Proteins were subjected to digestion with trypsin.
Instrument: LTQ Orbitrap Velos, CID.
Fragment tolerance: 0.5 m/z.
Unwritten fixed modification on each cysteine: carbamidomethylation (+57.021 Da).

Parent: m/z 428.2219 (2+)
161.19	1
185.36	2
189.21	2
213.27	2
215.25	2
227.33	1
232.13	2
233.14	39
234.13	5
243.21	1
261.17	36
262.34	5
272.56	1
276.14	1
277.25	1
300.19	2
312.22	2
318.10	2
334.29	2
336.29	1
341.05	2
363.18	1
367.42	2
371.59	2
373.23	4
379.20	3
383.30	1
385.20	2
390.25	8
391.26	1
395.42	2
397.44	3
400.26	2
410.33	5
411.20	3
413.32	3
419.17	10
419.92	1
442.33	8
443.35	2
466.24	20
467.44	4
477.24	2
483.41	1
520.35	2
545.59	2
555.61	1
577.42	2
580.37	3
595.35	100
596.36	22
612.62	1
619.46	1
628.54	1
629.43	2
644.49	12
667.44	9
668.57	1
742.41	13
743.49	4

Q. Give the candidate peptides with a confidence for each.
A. IFESFGR
Confidence: 99%

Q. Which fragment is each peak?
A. y2+ (232.13) | a2+ (233.14) | b2+ (261.17) | b3-NH3+ (373.23) | y3+ (379.20) | b3+ (390.25) | b3+ M+1 (391.26) | precursor-H2O++ (419.17) | y4+ (466.24) | y4+ M+1 (467.44) | b4+ (477.24) | y5-H2O+ (577.42) | y5+ (595.35) | y5+ M+1 (596.36) | y6+ (742.41) | y6+ M+1 (743.49)

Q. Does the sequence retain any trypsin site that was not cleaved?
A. No site was missed.

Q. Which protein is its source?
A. Glu/Leu/Phe/Val dehydrogenase family protein (MXAN_1074, Q1DDD9), residues 96 to 102.

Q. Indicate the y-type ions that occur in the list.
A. y2, y3, y4, y5 and y6.

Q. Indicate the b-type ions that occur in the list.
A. b2, b3 and b4.